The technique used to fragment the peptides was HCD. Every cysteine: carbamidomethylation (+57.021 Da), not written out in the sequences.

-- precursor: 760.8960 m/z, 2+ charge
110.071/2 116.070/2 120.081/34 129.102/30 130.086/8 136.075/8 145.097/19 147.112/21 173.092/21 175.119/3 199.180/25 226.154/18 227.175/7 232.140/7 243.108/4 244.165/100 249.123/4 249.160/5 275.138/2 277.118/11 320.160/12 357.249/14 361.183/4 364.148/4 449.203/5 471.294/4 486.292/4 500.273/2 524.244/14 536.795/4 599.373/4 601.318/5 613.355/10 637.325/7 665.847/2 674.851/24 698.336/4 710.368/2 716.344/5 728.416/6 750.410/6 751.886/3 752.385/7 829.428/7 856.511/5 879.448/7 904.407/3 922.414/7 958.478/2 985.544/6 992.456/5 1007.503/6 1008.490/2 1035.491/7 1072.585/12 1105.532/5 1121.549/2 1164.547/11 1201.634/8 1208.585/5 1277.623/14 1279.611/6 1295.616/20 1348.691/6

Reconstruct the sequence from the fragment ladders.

The precursor sits at m/z 760.8960 with charge 2+, so the neutral mass is 1519.777 Da.

The y series is read from the C-terminus and starts from water plus a proton (19.018):
y1 147.112: +128.094 = K
y2 244.165: +97.053 = P
y3 357.249: +113.084 = L/I
y4 486.292: +129.043 = E
y5 599.373: +113.081 = L/I
y6 728.416: +129.043 = E
y7 856.511: +128.095 = K
y8 985.544: +129.033 = E
y9 1072.585: +87.041 = S
y10 1201.634: +129.049 = E
y11 1348.691: +147.057 = F
Remainder from the last y ion to MH+: 172.09 = a gap that may be A + T (this step gives no order)

b series from the N-terminal end, starting value H+ (1.007):
b2 173.092: +172.085 = a gap that may be A + T (this step gives no order)
b3 320.160: +147.068 = F
b4 449.203: +129.043 = E
b 922.414: +473.211 = an unresolved gap
b 1035.491: +113.077 = L/I
b 1164.547: +129.056 = E
b 1277.623: +113.076 = L/I
Last b ion to MH+ minus water: 225.15 = a gap that may be K + P (this step gives no order)

Putting the steps together: [172.085]FESEKELELPK. This is not a full sequence. L is written for L/I.

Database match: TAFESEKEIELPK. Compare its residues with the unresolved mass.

- TA: calculated 172.085, observed 172.085
Calculated mass 1519.777 Da; observed 1519.777 Da.

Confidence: secure, 99%
Assignments: 120.081 is immonium F, 129.102 is y1-18, 130.086 is y1-17, 145.097 is a2, 147.112 is y1, 173.092 is b2, 226.154 is y2-18, 244.165 is y2, 249.123 is int(FE-28), 277.118 is int(FE), 320.160 is b3, 357.249 is y3, 364.148 is int(FES), 449.203 is b4, 486.292 is y4, 500.273 is int(EKEI), 536.795 is y9^2, 599.373 is y5, 601.318 is y10^2, 665.847 is y11-18^2, 674.851 is y11^2, 710.368 is y12^2, 728.416 is y6, 751.886 is parent-18^2, 752.385 is parent-17^2, 856.511 is y7, 904.407 is b8-18, 922.414 is b8, 985.544 is y8, 1007.503 is a9, 1035.491 is b9, 1072.585 is y9, 1164.547 is b10, 1201.634 is y10, 1277.623 is b11, 1348.691 is y11